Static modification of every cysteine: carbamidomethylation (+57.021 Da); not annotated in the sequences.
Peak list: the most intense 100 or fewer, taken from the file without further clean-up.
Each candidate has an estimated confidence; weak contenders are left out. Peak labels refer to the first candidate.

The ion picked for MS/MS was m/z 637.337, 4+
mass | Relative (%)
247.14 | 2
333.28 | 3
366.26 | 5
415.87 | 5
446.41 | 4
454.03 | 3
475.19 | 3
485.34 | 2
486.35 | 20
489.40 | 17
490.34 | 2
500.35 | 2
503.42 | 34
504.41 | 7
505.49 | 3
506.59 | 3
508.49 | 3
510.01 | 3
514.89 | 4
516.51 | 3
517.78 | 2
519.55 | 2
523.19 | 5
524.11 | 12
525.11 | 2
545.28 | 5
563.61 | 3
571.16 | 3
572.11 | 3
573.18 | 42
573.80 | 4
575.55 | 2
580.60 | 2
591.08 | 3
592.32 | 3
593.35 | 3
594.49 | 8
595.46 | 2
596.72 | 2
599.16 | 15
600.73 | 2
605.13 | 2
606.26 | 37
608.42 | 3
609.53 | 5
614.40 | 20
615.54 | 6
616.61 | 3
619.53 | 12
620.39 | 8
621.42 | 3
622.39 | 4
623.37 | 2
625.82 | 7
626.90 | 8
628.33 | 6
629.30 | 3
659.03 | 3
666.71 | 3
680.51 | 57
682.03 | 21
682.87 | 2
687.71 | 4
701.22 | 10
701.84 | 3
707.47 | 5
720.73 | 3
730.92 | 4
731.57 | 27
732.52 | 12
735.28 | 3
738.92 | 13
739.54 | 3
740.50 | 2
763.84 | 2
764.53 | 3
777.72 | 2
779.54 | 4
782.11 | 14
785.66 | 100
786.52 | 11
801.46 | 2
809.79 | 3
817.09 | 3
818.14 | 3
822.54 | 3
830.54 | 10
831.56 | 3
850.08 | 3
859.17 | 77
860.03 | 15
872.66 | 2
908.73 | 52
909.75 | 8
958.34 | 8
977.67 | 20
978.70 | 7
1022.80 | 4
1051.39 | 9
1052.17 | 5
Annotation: y3 +EGK = 333.28 | y4 +L = 446.41 | y5 +G = 503.42 | y7 +VE = 731.57 | y8 +V = 830.54 | y9 +F = 977.67 | y9 2+ = 489.40 | b4 = 500.35 | b10 2+ = 599.16 | b11 2+ +Y = 680.51 | b13 2+ +PI = 785.66 | b13 3+ = 524.11 | b14 2+ +F = 859.17 | b14 3+ = 573.18 | b15 2+ +V = 908.73 | b15 3+ = 606.26 | b16 2+ +V = 958.34 | b18 2+ +EG = 1051.39 | b18 3+ = 701.22 | b19 3+ +L = 738.92 | b20 3+ +E = 782.11 | y6-H2O = 614.40 | b5-H2O = 619.53 | y5-NH3 or b12 3+ = 486.35 | y5 iso1 = 504.41 | y6-H2O iso1 = 615.54 | y8 iso1 = 831.56 | y9 iso1 = 978.70
Candidate: ETRLHPSDFIYPIFVVEGLEGK
ID confidence: 99%
Runners-up: n/a
Formula: C119H180N28O34 | Intensity explained: 68% | Protein's organism: Bacillus subtilis | Measured neutral mass: 2545.319 Da | Order taken from the database: E1-L4, H5-I10, P12-I13, G21-K22

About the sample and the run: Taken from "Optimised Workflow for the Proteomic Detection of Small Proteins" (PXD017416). Origin (species): Bacillus subtilis subsp. subtilis str. 168. Experimental condition: strain: 168 trp+; material: cells (intracellular proteins); extract: Lys-C digest; method: LTQ Orbitrap Elite, CID. Fragmentation = CID. Fragment m/z values are accurate only to about 0.5.